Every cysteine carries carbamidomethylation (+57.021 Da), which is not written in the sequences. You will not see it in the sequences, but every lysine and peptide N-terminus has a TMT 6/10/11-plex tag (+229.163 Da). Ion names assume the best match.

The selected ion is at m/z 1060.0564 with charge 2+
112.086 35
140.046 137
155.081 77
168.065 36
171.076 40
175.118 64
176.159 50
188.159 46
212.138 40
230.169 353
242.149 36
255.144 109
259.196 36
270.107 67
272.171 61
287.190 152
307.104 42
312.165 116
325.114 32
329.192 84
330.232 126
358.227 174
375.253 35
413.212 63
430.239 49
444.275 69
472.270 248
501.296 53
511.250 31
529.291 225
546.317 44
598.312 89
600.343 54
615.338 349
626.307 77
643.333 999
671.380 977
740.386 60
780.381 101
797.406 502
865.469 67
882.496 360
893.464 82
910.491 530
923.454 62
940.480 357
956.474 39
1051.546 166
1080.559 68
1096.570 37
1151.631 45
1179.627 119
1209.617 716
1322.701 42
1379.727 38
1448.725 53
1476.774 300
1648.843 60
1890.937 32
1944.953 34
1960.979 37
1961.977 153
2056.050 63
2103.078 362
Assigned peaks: 175.118 -> y1 +R, 272.171 -> y2 +P, 329.192 -> y3 +G, 430.239 -> y4 +T, 600.343 -> y6 +GL, 671.380 -> y7 +A, 940.480 -> y10 +PGD, 1096.570 -> y12 +GV, 1209.617 -> y13 +P(+15.99), 1322.701 -> y14 +I, 1379.727 -> y15 +G, 1476.774 -> y16 +P, 287.190 -> b1 +G, 358.227 -> b2 +A, 472.270 -> b3 +N, 529.291 -> b4 +G, 643.333 -> b5 +N, 740.386 -> b6 +P, 797.406 -> b7 +G, 910.491 -> b8 +I, 1080.559 -> b10 +P(+15.99)G, 1179.627 -> b11 +V, 1448.725 -> b14 +PGD, 255.144 -> y2-NH3, 312.165 -> y3-NH3, 413.212 -> y4-NH3, 923.454 -> y10-NH3, 626.307 -> b5-NH3, 780.381 -> b7-NH3, 893.464 -> b8-NH3, 259.196 -> a1, 330.232 -> a2, 444.275 -> a3, 501.296 -> a4, 615.338 -> a5, 882.496 -> a8, 1151.631 -> a11, 1051.546 -> prec-NH3^2, 155.081 -> int. PG, 171.076 -> int. P(+15.99)G, 242.149 -> int. AGL, 270.107 -> int. PGD, 511.250 -> int. PGDAGL, 112.086 -> immonium R-NH3, 230.169 -> intact tag
Plausible peptides:
  GANGNPGIP(+15.99)GVPGDAGLTGPR | high, 90%
Molecular formula: C87[13C]4H148N27[15N]O30 | Share of listed intensity explained: 86% | Cleavages seen: 17 of 20 | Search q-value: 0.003 | Protein match: Fibrillar collagen NC1 domain-containing protein (NEMVEDRAFT_v1g205652, A7S288) | Observed mass: 2118.098 Da

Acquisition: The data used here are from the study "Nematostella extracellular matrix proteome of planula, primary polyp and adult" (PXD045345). organism=Nematostella vectensis. Sample conditions: material: decellularized mesoglea (extracellular matrix). The protease used was trypsin. For these measurements the instrument was Q Exactive.